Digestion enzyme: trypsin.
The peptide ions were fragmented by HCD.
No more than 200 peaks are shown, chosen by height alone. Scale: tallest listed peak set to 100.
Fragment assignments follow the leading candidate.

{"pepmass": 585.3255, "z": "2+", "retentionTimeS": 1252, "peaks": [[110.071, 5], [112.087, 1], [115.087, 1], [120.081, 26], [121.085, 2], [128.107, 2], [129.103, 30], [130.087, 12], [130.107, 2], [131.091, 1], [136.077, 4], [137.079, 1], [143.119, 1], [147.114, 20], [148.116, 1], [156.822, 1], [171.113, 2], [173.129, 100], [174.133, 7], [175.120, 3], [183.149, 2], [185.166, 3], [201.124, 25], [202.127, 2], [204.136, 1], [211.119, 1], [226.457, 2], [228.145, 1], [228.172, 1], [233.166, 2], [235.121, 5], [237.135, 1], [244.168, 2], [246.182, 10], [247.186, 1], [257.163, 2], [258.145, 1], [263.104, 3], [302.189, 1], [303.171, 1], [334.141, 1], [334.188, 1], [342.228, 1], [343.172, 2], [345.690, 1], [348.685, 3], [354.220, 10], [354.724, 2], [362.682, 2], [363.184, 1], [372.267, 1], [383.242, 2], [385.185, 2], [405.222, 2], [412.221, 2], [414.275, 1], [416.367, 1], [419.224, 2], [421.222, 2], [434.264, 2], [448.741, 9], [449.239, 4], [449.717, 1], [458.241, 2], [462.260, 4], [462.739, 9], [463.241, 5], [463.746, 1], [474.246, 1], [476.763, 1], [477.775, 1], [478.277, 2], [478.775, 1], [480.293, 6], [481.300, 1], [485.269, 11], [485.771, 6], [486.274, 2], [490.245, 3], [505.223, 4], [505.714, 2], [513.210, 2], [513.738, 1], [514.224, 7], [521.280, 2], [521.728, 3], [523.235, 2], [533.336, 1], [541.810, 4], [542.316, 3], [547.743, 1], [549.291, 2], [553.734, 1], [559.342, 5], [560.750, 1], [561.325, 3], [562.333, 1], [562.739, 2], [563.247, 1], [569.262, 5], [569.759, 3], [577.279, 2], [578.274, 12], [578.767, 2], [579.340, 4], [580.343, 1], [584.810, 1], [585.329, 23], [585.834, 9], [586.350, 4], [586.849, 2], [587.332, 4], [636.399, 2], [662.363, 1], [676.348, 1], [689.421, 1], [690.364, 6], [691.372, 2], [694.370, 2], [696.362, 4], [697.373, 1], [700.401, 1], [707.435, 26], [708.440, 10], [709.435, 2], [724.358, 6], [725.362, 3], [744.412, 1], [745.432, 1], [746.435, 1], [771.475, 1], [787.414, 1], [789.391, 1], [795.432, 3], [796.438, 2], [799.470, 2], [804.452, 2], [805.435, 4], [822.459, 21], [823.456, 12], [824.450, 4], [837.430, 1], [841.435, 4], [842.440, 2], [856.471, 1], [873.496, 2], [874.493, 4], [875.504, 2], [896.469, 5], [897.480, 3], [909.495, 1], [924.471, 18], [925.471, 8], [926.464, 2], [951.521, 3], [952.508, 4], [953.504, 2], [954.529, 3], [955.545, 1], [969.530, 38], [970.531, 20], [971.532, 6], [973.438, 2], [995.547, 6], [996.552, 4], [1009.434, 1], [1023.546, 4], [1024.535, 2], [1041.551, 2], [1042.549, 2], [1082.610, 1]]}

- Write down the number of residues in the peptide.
  Its length is 10 residues.

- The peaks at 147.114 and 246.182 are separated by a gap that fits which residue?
  They sit 99.068 apart, and that matches valine (V) (residue mass 99.068).

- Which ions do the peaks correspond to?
  - imm. H, 110.071
- imm. R-NH3, 112.087
- imm. F, 120.081
- imm. F M+1, 121.085
- y1-H2O, 129.103
- y1-NH3, 130.087
- y1-H2O M+1, 130.107
- y1-NH3 M+1, 131.091
- y1, 147.114
- y1 M+1, 148.116
- a2, 173.129
- a2 M+1, 174.133
- b2, 201.124
- b2 M+1, 202.127
- int(AR), 228.145
- y2-H2O, 228.172
- int(PH), 235.121
- int(HV), 237.135
- y2, 246.182
- y2 M+1, 247.186
- int(FD), 263.104
- int(FDA), 334.141
- int(PHV), 334.188
- int(DAR), 343.172
- y6^2, 354.220
- y6^2 M+1, 354.724
- y3, 383.242
- int(ARPH), 462.260
- b8^2, 462.739
- b8^2 M+1, 463.241
- b8^2 M+2, 463.746
- y4, 480.293
- y4 M+1, 481.300
- y8^2, 485.269
- y8^2 M+1, 485.771
- y8^2 M+2, 486.274
- int(FDAR), 490.245
- y9^2, 541.810
- y9^2 M+1, 542.316
- p^2, 585.329
- p^2 M+1, 585.834
- y5, 636.399
- a6, 662.363
- b6, 690.364
- b6 M+1, 691.372
- y6, 707.435
- y6 M+1, 708.440
- b7, 787.414
- y7-H2O, 804.452
- y7-NH3, 805.435
- y7, 822.459
- y7 M+1, 823.456
- b8, 924.471
- b8 M+1, 925.471
- y8-H2O, 951.521
- y8-NH3, 952.508
- y8-NH3 M+1, 953.504
- y8, 969.530
- y8 M+1, 970.531
- y8 M+2, 971.532
- a9, 995.547
- a9 M+1, 996.552
- b9, 1023.546
- y9, 1082.610

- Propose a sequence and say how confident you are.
  SLFDARPHVK 99%

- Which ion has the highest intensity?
  The peak at m/z 173.129 is the ion a2, which here means the first 2 residues (SL), charge 1+, minus CO.